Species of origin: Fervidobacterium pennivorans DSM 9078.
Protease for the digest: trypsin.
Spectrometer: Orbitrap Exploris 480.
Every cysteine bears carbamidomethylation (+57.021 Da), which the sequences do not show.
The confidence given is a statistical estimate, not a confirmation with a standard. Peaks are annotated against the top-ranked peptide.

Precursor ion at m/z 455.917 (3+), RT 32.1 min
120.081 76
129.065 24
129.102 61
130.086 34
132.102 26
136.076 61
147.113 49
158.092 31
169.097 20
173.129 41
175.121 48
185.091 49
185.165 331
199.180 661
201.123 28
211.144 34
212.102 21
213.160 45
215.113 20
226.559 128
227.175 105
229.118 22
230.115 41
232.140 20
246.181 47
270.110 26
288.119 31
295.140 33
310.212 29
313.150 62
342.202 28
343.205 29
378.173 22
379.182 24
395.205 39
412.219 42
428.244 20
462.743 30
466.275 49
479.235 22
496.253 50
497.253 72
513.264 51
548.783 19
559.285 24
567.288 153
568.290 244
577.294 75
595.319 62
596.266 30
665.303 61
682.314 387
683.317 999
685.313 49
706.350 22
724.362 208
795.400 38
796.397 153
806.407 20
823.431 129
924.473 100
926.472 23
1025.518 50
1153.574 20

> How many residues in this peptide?
Peptide length = 12 residues.

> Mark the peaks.
147.113 [y1+]; 466.275 [y3+]; 595.319 [y4+]; 724.362 [y5+]; 823.431 [y6+]; 412.219 [y6++]; 924.473 [y7+]; 462.743 [y7++]; 1025.518 [y8+]; 513.264 [y8++]; 548.783 [y9++]; 1153.574 [y10+]; 577.294 [y10++]; 213.160 [b2+]; 129.102 [y1-H2O+]; 130.086 [y1-NH3+]; 706.350 [y5-H2O+]; 806.407 [y6-NH3+]; 568.290 [y10-H2O++]; 185.165 [a2+]; 136.076 [imm Y]

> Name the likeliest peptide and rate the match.
VIGATTVEEYRK (near certain)
Probable co-eluting peptide: LIDATYGR (2+, m/z 454.75): 227.175 [b2+]; 232.140 [y2+]; 342.202 [b3+]; 395.205 [y3+]; 496.253 [y4+]; 567.288 [y5+]; 682.314 [y6+]; 795.400 [y7+]